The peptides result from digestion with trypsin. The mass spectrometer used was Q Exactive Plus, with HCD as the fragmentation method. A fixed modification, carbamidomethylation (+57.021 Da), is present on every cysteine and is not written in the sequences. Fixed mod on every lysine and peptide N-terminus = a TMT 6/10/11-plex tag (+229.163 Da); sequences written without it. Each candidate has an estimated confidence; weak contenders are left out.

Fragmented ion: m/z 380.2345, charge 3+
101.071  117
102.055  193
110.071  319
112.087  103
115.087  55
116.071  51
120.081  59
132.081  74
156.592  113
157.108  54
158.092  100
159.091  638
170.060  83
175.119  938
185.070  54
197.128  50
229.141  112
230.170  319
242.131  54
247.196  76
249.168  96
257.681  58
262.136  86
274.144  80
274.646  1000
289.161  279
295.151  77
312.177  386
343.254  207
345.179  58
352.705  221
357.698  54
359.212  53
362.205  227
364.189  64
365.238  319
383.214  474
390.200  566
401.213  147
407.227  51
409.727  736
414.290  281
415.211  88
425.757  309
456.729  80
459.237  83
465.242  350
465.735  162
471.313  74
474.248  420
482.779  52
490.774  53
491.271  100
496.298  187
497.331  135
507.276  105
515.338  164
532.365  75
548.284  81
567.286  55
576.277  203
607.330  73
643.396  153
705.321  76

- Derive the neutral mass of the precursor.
  That works out to 1137.682 Da: (m/z − 1.00728) × 3.

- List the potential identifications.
    LATQIAHR, 99%

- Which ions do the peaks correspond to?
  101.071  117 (imm Q)
102.055  193 (n/a)
110.071  319 (imm H)
112.087  103 (imm R-NH3)
115.087  55 (n/a)
116.071  51 (n/a)
120.081  59 (n/a)
132.081  74 (n/a)
156.592  113 (y2++)
157.108  54 (y1-H2O)
158.092  100 (y1-NH3)
159.091  638 (n/a)
170.060  83 (n/a)
175.119  938 (y1)
185.070  54 (n/a)
197.128  50 (n/a)
229.141  112 (n/a)
230.170  319 (whole tag)
242.131  54 (n/a)
247.196  76 (n/a)
249.168  96 (n/a)
257.681  58 (n/a)
262.136  86 (n/a)
274.144  80 (n/a)
274.646  1000 (n/a)
289.161  279 (n/a)
295.151  77 (y2-NH3)
312.177  386 (y2)
343.254  207 (b1)
345.179  58 (n/a)
352.705  221 (n/a)
357.698  54 (n/a)
359.212  53 (n/a)
362.205  227 (n/a)
364.189  64 (n/a)
365.238  319 (n/a)
383.214  474 (y3)
390.200  566 (n/a)
401.213  147 (n/a)
407.227  51 (n/a)
409.727  736 (n/a)
414.290  281 (b2)
415.211  88 (n/a)
425.757  309 (n/a)
456.729  80 (n/a)
459.237  83 (n/a)
465.242  350 (n/a)
465.735  162 (n/a)
471.313  74 (n/a)
474.248  420 (n/a)
482.779  52 (n/a)
490.774  53 (n/a)
491.271  100 (n/a)
496.298  187 (y4)
497.331  135 (b3-H2O)
507.276  105 (n/a)
515.338  164 (b3)
532.365  75 (n/a)
548.284  81 (n/a)
567.286  55 (n/a)
576.277  203 (n/a)
607.330  73 (y5-NH3)
643.396  153 (b4)
705.321  76 (n/a)

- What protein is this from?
  Large ribosomal subunit protein uL13 (rplM, A0A6P1ZMX9), residues 28 to 35.

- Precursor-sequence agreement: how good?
  m/z calculated: 380.2347. Resulting error: -0.4 ppm.